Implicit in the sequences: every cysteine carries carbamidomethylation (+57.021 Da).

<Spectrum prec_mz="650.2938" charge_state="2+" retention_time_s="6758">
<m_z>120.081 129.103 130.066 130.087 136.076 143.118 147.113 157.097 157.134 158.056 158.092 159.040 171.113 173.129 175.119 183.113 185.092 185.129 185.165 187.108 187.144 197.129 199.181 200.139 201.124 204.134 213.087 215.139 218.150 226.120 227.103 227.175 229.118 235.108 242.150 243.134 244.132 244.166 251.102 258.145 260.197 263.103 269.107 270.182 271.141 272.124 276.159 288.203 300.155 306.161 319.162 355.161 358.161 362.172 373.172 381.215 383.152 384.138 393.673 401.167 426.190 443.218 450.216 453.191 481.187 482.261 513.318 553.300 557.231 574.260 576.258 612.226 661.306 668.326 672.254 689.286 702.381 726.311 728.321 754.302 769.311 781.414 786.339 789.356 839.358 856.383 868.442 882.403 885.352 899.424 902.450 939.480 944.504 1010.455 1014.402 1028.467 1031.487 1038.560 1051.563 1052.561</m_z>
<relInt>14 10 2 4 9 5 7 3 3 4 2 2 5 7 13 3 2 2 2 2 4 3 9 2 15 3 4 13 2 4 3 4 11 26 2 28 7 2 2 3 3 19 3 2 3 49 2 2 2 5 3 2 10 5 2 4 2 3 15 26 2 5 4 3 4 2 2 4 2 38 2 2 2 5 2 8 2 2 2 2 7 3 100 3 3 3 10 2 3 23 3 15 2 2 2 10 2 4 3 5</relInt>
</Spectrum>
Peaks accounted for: 175.119 is y1 +R, 306.161 is y2 +M, 443.218 is y3 +H, 574.260 is y4 +M, 689.286 is y5 +D, 786.339 is y6 +P, 393.673 is y6^2, 899.424 is y7 +L, 450.216 is y7^2, 1028.467 is y8 +E, 159.040 is b1 +[Carbamyl]-D, 272.124 is b2 +L, 401.167 is b3 +E, 158.092 is y1-NH3, 426.190 is y3-NH3, 557.231 is y4-NH3, 672.254 is y5-NH3, 769.311 is y6-NH3, 882.403 is y7-NH3, 1010.455 is y8-H2O, 383.152 is b3-H2O, 839.358 is b7-H2O, 244.132 is a2, 373.172 is a3, 185.092 is internal-PD-CO, 213.087 is internal-PD, 215.139 is internal-LE-CO, 243.134 is internal-LE, 269.107 is internal-MH, 481.187 is internal-PDMH, 612.226 is internal-PDMHM
Candidates, best first:
  [Carbamyl]-DLELPDMHMR [99%]
Calculated monoisotopic mass: 1298.5747 Da
Precursor error: -1.3 ppm
Matched intensity: 55%

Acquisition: Species of origin: Homo sapiens. The sample: run type: fraction series; strain: HEK293; material: cells; dose: 250 µg peptide; fraction: 02. Protease used: trypsin. Tandem mass spectra were obtained by HCD.